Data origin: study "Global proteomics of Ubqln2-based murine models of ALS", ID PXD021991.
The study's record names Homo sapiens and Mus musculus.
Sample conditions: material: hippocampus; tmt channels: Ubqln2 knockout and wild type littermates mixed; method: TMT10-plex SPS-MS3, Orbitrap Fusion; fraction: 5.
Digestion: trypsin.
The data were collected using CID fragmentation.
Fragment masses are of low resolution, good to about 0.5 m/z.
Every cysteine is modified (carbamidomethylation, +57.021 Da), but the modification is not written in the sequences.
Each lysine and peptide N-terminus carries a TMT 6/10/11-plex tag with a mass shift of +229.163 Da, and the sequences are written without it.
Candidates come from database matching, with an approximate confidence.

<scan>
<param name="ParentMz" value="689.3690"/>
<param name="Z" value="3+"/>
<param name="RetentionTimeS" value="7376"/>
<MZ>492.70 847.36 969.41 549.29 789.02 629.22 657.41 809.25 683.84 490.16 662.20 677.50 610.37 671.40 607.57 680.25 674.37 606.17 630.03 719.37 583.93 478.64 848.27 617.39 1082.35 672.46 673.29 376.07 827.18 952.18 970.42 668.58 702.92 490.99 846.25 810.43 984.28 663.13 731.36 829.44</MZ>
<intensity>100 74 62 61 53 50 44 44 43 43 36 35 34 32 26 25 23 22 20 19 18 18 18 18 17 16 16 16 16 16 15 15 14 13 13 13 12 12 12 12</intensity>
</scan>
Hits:
1. AAAYLQHLCFGDNK (confidence 0.99)
Mods: only the fixed ones
Theoretical neutral mass: 2065.0821 Da
Precursor error: +1.5 ppm
Precursor neutral mass: 2065.085 Da
Order not shown by the fragments: A1-Y4
Interpreted peaks:
| m/z | ion |
|---|---|
| 492.70 | b7^2+ |
| 847.36 | b6 |
| 969.41 | y6 |
| 549.29 | b8^2+ |
| 789.02 | b12^2+ |
| 629.22 | b9^2+ |
| 809.25 | y5 |
| 490.16 | y2 |
| 662.20 | y4 |
| 610.37 | y8^2+ |
| 674.37 | y9^2+ |
| 606.17 | b4 |
| 719.37 | b5 |
| 848.27 | b6 isotope |
| 1082.35 | y7 |
| 376.07 | y1 |
| 970.42 | y6 isotope |
| 702.92 | b10^2+ |
| 490.99 | y2 isotope |
| 846.25 | b13^2+ |
| 810.43 | y5 isotope |
| 984.28 | b7 |
| 663.13 | y4 isotope |
| 731.36 | b11^2+ |